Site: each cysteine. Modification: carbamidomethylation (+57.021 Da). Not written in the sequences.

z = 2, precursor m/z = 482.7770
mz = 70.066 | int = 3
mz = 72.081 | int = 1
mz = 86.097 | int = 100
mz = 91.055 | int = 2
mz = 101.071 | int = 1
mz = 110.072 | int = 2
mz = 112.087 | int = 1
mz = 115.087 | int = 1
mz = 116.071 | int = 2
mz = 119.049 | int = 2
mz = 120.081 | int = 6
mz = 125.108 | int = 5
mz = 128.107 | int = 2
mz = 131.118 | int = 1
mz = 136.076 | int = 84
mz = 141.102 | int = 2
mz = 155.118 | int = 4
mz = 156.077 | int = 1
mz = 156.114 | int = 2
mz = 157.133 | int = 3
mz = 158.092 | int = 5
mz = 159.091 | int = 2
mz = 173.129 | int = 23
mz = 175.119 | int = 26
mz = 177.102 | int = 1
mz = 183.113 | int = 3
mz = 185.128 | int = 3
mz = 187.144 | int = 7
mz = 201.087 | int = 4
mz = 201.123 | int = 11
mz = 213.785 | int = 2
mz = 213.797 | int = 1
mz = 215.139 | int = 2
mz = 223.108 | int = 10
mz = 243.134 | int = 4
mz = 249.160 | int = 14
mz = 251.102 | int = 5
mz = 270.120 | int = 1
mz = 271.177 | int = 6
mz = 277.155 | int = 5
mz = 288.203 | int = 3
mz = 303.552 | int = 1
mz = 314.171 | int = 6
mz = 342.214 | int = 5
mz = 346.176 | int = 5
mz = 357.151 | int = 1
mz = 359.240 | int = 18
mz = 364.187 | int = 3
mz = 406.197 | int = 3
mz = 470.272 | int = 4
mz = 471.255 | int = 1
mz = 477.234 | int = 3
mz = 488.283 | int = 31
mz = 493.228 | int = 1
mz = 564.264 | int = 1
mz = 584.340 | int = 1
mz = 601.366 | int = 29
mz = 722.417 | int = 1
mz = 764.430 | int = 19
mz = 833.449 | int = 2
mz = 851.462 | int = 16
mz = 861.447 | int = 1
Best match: LSYLEAIR (confidence 0.99)
Precursor mass error: +0.5 ppm | Bonds covered: 7 of 7 | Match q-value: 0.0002 | Neutral mass: 963.539 Da
Annotated peaks:
  86.10 immonium L/I
  136.08 immonium Y
  488.28 y4
  601.37 y5
  175.12 y1
  173.13 a2
  764.43 y6
  359.24 y3
  851.46 y7
  249.16 YL-CO internal
  201.12 b2
  223.11 SY-CO internal
  314.17 LEA internal
  271.18 y2-NH3
  158.09 y1-NH3
  346.18 b3-H2O
  277.16 YL internal
  251.10 SY internal
  342.21 y3-NH3
  243.13 LE internal
  470.27 y4-H2O
  201.09 EA internal
  288.20 y2
  157.13 AI-CO internal
  364.19 b3
  406.20 YLE internal
  185.13 AI internal
  477.23 YLEA internal
  183.11 b2-H2O
  215.14 LE-CO internal
  833.45 y7-H2O
  493.23 SYLE internal
  112.09 immonium R-NH3
  471.26 y4-NH3
  584.34 y5-NH3

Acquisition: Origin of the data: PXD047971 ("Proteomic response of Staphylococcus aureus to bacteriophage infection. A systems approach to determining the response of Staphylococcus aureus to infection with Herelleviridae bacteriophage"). The specimen is from Staphylococcus aureus. Conditions of this sample: strain: SA191REV (sequence type 239); material: cells; medium: LB. Proteins were cut into peptides with trypsin. MS instrument: Q Exactive HF.